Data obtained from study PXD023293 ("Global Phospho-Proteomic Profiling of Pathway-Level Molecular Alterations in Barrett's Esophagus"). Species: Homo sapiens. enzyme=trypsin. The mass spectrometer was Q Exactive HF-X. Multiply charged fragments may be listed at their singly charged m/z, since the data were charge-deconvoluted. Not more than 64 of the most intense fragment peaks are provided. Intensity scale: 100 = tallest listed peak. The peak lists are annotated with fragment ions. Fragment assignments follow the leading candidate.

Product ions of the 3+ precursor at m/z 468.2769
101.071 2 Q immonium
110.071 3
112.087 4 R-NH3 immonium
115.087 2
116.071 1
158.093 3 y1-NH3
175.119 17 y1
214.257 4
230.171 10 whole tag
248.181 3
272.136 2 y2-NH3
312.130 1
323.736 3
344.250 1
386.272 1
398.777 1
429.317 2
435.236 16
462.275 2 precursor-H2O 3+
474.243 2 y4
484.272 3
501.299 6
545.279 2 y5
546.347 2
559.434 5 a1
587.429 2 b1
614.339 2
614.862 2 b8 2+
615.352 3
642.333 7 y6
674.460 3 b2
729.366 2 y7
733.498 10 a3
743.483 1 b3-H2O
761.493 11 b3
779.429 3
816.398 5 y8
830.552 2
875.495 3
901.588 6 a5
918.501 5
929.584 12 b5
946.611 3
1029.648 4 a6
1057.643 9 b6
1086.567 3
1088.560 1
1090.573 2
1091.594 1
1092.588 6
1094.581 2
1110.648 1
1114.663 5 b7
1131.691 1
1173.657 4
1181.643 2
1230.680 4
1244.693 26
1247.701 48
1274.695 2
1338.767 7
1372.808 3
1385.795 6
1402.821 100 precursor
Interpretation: [TMT6plex]-K[TMT6plex]SSPAQGNR (confident, 99%)
Mass error: -0.4 ppm
Explained intensity: 55%
From protein: Tyrosine-protein kinase SYK (SYK, P43405)
Residues: 305-313
Measured neutral mass: 1401.809 Da